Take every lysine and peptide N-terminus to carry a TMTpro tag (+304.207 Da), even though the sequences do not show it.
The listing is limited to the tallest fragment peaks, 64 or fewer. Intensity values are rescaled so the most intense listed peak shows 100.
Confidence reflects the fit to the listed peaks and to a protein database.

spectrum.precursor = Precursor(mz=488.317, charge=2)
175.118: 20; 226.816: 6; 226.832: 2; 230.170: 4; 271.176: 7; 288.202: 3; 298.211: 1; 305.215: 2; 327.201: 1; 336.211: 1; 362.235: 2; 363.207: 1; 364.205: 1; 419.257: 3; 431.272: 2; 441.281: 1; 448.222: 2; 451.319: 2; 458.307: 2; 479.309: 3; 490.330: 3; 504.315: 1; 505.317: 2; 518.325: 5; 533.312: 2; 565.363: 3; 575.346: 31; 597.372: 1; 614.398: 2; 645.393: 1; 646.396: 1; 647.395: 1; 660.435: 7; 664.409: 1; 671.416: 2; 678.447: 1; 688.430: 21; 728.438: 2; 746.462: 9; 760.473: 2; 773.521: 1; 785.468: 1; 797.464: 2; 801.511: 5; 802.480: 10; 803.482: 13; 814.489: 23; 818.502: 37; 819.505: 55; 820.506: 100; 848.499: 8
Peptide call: GGVGILR (probable, 95%)
Monoisotopic mass: 974.6198 Da
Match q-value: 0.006
Measured neutral mass: 974.619 Da
Residues the ladder does not order: none
Fragment assignments: 175.12 y1, 288.20 y2, 458.31 y4, 614.40 y6, 362.24 b1, 419.26 b2, 518.33 b3, 575.35 b4, 688.43 b5, 801.51 b6, 271.18 y2-NH3, 441.28 y4-NH3, 597.37 y6-NH3, 490.33 a3, 660.44 a5, 773.52 a6, 479.31 precursor-H2O 2+, 327.20 int(GVGI), 305.22 whole tag

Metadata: The proteins underwent trypsin digestion. The mass spectrometer was Orbitrap Fusion Lumos.